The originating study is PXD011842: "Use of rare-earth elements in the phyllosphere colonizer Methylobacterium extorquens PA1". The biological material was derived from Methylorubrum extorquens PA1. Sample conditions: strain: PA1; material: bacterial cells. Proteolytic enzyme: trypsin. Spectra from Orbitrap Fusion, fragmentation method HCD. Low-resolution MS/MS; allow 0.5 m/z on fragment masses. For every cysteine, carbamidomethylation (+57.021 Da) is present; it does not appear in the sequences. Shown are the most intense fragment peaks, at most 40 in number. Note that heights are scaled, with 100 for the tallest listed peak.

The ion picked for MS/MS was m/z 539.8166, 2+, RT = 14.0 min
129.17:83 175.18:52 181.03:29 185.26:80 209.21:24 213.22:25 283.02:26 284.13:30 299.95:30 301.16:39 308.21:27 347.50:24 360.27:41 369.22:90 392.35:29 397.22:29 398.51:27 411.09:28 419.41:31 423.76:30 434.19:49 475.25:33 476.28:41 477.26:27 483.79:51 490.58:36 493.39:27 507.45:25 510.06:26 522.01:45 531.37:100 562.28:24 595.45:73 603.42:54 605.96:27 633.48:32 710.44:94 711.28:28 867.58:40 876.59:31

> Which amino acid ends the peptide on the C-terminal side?
R, arginine.

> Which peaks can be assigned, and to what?
175.18 y1, 185.26 a2, 213.22 b2, 369.22 b3, 476.28 y4, 490.58 y8++, 603.42 b5, 710.44 y6, 711.28 y6 M+1

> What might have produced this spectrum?
VIRPHPGFR - 0.98

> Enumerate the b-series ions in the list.
b2, b3 and b5.

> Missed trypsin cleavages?
Zero.